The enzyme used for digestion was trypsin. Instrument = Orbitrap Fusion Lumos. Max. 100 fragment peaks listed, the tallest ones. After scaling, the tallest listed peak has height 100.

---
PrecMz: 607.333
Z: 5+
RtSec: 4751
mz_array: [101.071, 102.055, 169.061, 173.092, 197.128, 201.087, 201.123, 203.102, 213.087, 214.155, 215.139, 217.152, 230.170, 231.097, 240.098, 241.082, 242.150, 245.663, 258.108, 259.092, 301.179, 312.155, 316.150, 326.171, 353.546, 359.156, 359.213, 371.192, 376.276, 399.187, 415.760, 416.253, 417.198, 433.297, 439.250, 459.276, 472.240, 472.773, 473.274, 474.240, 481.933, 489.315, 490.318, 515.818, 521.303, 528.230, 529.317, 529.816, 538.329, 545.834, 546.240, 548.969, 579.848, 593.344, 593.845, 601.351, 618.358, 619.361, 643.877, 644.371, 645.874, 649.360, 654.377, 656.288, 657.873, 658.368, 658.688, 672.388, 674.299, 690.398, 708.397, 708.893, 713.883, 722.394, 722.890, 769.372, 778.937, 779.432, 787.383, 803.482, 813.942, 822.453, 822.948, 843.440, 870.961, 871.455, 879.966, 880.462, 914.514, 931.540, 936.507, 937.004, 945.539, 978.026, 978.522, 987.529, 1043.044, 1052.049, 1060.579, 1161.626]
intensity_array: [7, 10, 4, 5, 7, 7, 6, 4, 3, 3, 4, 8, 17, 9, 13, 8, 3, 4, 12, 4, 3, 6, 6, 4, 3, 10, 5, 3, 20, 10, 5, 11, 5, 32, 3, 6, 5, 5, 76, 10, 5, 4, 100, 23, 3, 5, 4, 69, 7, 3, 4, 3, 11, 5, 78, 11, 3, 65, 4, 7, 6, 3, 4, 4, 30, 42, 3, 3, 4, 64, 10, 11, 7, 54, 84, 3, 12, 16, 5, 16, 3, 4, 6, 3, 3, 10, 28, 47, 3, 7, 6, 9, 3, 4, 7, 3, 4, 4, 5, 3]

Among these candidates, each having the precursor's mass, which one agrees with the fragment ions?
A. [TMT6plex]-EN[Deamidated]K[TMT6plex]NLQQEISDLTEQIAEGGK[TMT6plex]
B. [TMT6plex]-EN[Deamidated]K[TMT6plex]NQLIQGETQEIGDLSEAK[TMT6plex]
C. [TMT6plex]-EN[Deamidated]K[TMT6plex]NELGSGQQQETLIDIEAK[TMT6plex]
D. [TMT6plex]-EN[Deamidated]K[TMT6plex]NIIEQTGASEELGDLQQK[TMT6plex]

Answer: A

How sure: fairly high, 90%
Not ruled out: [TMT6plex]-ENK[TMT6plex]N[Deamidated]LQQEISDLTEQIAEGGK[TMT6plex] - very low, 5%
Assignments for the leading candidate:
| m/z | ion |
|---|---|
| 101.071 | imm. Q |
| 102.055 | imm. E |
| 173.092 | internal-AE-28 |
| 197.128 | internal-LT-18 |
| 201.087 | internal-AE |
| 201.123 | internal-IS |
| 203.102 | internal-TE-28 |
| 213.087 | internal-TE-18 |
| 214.155 | internal-LQ-28 |
| 215.139 | internal-LT |
| 217.152 | y2^2+ |
| 230.170 | whole tag |
| 231.097 | internal-TE |
| 240.098 | internal-QE-18 |
| 242.150 | internal-LQ |
| 245.663 | y3^2+ |
| 258.108 | internal-QE |
| 301.179 | y4-18^2+ |
| 316.150 | internal-ISD |
| 359.156 | internal-TEQ |
| 359.213 | b1 |
| 371.192 | internal-QEI |
| 376.276 | y1 |
| 416.253 | b3^2+ |
| 417.198 | internal-SDLT |
| 433.297 | y2 |
| 472.240 | internal-LTEQ |
| 473.274 | b4^2+ |
| 474.240 | b2 |
| 490.318 | y3 |
| 521.303 | b5-17^2+ |
| 529.816 | b5^2+ |
| 593.845 | b6^2+ |
| 601.351 | y4-18 |
| 619.361 | y4 |
| 649.360 | b7-17^2+ |
| 657.873 | b7^2+ |
| 672.388 | y5-18 |
| 690.398 | y5 |
| 713.883 | b8-17^2+ |
| 722.394 | b8^2+ |
| 722.890 | b8^2+ isotope |
| 778.937 | b9^2+ |
| 779.432 | b9^2+ isotope |
| 803.482 | y6 |
| 813.942 | b10-17^2+ |
| 822.453 | b10^2+ |
| 822.948 | b10^2+ isotope |
| 870.961 | b11-18^2+ |
| 871.455 | b11-17^2+ |
| 879.966 | b11^2+ |
| 880.462 | b11^2+ isotope |
| 914.514 | y7-17 |
| 931.540 | y7 |
| 936.507 | b12^2+ |
| 937.004 | b12^2+ isotope |
| 945.539 | b4 |
| 978.026 | b13-18^2+ |
| 978.522 | b13-17^2+ |
| 1043.044 | b14-17^2+ |
| 1060.579 | y8 |
| 1161.626 | y9 |